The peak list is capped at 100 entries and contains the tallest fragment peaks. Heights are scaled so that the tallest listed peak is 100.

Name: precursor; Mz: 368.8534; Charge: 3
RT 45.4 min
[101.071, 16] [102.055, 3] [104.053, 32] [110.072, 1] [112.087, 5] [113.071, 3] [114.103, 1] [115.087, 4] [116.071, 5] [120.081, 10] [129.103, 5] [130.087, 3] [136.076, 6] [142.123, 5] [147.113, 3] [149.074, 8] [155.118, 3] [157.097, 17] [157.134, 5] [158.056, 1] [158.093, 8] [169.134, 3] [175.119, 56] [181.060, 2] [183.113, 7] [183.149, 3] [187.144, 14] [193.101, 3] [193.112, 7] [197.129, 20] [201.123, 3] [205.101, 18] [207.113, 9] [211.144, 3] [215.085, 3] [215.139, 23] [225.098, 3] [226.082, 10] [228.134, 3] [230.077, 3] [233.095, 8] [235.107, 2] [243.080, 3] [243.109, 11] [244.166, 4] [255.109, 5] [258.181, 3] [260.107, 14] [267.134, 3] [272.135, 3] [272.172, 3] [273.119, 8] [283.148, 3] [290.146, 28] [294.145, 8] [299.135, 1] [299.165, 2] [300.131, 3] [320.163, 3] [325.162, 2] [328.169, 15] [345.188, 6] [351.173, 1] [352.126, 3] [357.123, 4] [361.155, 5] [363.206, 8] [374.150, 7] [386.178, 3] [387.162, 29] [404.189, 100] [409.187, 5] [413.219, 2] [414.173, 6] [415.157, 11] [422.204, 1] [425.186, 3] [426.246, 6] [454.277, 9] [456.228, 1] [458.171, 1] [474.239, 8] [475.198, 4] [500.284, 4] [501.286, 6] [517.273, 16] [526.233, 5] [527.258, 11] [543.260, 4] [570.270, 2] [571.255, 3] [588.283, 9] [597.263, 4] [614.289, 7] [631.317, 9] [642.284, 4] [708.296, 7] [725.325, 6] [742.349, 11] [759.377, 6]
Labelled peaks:
y1 +R: 175.119
y2 +D: 290.146
y3 +N: 404.189
y4 +L: 517.273
y5 +N: 631.317
y6 +Q: 759.377
b2 +LT: 215.139
b4 +MQ: 474.239
b5 +N: 588.283
y1-NH3: 158.093
y2-H2O: 272.135
y2-NH3: 273.119
y3-H2O: 386.178
y3-NH3: 387.162
y5-NH3: 614.289
y6-NH3: 742.349
b2-H2O: 197.129
b3-H2O: 328.169
b4-H2O: 456.228
b5-H2O: 570.270
b5-NH3: 571.255
a2: 187.144
internal TM-CO: 205.101
internal TM-H2O: 215.085
internal NL: 228.134
internal ND: 230.077
internal TM: 233.095
internal QN: 243.109
internal MQ: 260.107
internal TMQ: 361.155
internal MQN: 374.150
internal TMQN: 475.198
imm(Q): 101.071
imm(M): 104.053
imm(R-NH3): 112.087
What it could be:
* LTMQNLNDR | tentative
* ITMQNLNDR | tentative
The sequence fits with Ile and with Leu.

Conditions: Sample origin: Homo sapiens. The sample: material: saliva; clinical group: healthy; fraction: 7. The proteins underwent trypsin digestion. Ion dissociation was performed by HCD.